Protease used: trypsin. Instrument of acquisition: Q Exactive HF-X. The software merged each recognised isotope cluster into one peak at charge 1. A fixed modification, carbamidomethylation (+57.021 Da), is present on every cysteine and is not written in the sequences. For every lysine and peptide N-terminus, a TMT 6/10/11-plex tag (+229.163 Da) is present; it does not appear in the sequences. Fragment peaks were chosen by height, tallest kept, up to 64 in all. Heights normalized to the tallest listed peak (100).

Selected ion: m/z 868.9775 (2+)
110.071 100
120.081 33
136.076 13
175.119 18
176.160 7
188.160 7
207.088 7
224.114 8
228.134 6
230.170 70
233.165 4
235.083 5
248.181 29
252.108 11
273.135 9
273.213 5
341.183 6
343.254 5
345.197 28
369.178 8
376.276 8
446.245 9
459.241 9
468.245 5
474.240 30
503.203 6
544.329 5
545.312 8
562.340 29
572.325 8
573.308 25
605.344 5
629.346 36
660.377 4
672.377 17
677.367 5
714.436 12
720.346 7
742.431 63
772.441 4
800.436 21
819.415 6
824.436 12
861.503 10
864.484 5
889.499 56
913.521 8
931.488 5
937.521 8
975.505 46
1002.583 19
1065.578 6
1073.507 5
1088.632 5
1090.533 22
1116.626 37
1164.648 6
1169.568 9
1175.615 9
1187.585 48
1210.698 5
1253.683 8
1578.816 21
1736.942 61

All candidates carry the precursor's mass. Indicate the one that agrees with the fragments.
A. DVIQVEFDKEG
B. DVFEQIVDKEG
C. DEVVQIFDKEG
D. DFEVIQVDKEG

Option: C; peptide: DEVVQIFDKEG.

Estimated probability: 98%
Ions assigned: 230.17 -> whole tag; 1736.94 -> p; 120.08 -> F immonium; 474.24 -> b2; 562.34 -> y3; 345.20 -> b1; 573.31 -> b3; 800.44 -> b5; 672.38 -> b4; 824.44 -> y5; 1175.62 -> b8; 446.25 -> a2; 913.52 -> b6; 545.31 -> a3; 937.52 -> y6; 1164.65 -> y8; 1065.58 -> y7; 677.37 -> y4; 544.33 -> y3-H2O; 772.44 -> a5